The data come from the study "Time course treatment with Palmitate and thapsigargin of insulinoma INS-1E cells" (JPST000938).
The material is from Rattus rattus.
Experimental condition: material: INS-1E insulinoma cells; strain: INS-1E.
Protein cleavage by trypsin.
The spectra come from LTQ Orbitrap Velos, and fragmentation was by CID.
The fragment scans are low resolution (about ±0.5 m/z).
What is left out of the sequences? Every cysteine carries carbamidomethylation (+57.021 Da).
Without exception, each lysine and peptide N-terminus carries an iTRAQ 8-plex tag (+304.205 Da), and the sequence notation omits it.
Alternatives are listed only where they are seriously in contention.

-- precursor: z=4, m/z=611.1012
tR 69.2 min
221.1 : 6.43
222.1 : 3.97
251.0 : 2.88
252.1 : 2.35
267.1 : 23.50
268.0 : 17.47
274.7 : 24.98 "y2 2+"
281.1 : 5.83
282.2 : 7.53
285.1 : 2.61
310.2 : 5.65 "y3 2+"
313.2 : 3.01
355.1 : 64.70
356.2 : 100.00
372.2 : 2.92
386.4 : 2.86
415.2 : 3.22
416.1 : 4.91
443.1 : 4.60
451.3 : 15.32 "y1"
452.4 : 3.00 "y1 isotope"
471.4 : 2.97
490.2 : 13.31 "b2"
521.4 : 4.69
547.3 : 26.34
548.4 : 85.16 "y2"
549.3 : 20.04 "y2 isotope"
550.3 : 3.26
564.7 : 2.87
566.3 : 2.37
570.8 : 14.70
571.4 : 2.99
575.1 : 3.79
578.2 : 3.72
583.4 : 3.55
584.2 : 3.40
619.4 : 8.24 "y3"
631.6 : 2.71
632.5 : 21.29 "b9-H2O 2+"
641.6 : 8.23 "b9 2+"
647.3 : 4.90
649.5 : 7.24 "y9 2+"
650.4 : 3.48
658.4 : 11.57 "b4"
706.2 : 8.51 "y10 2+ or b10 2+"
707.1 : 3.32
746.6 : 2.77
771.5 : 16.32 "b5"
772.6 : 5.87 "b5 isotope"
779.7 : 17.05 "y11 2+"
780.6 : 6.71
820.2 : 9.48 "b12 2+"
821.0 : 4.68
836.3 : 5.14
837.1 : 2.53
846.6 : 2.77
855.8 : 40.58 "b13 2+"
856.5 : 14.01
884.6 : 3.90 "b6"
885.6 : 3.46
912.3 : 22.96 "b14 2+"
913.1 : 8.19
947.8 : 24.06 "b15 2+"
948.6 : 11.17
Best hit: NAPAIIFIDELDAIAPK, carrying a sodium ion in place of a proton (+21.982 Da) at an undetermined site (90%)
Protein: Transitional endoplasmic reticulum ATPase (Vcp, P46462)
Precursor neutral mass: 2440.376 Da